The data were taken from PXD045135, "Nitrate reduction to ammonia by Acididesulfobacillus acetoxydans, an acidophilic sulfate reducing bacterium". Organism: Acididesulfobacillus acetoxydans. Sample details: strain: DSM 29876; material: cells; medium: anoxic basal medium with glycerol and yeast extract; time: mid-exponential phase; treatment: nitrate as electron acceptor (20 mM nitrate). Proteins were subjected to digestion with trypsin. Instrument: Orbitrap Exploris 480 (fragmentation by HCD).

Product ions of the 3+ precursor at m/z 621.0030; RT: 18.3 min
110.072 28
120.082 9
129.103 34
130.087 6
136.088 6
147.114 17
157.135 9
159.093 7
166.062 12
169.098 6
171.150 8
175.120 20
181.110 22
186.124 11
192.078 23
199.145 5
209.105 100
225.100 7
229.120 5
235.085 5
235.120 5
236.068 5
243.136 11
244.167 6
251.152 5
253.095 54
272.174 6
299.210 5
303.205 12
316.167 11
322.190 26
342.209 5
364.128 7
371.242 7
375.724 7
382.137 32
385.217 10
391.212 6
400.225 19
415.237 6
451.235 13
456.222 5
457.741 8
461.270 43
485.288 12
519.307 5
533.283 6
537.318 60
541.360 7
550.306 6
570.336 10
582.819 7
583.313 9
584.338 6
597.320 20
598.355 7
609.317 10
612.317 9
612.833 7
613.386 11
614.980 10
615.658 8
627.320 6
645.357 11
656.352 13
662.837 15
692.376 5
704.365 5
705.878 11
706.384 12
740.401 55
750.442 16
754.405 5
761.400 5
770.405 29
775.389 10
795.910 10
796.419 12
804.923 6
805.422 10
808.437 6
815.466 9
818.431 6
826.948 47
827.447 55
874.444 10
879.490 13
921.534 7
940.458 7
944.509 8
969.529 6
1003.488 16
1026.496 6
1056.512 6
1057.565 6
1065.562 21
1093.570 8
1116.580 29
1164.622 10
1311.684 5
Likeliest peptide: AHLEVFAGDIRDPHGVK
Conf.: 0.99
Other contenders: none
Calculated mass: 1859.9642 Da; Precursor error: +12.3 ppm; Explained intensity: 46%; Cleavages seen: 10 of 16; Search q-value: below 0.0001; Source protein: NAD dependent epimerase/dehydratase, LLPSF_EDH_00030 family (DEACI_2051, A0A8S0Y0I8); Neutral mass: 1859.987 Da; Residues the ladder does not order: A7-D9, I10-D12, P13-H14, G15-V16
Assignments: {"y1": 147.114, "y3": 303.205, "y5": 537.318, "y8": 921.534, "y8^2+": 461.270, "y11": 1164.622, "y11^2+": 582.819, "y12": 1311.684, "y12^2+": 656.352, "y13^2+": 705.878, "y14^2+": 770.405, "y15^2+": 826.948, "y16^3+": 597.320, "b2": 209.105, "b3": 322.190, "b4": 451.235, "b5": 550.306, "b9": 940.458, "b12^2+": 662.837, "y1-H2O": 129.103, "y1-NH3": 130.087, "y14-H2O^2+": 761.400, "y15-NH3^2+": 818.431, "a2": 181.110, "int PHGV": 391.212, "Imm-H": 110.072, "Imm-F": 120.082, "y13^2+ isotope": 706.384, "y15^2+ isotope": 827.447}
Apparently also in the isolation window: DHEPAFVWEHKNPVR [z=3] - y1 175.120, b2 253.095, y3 371.242, b3 382.137, y4 485.288, y5 613.386, y6 750.442, y7 879.490, y8 1065.562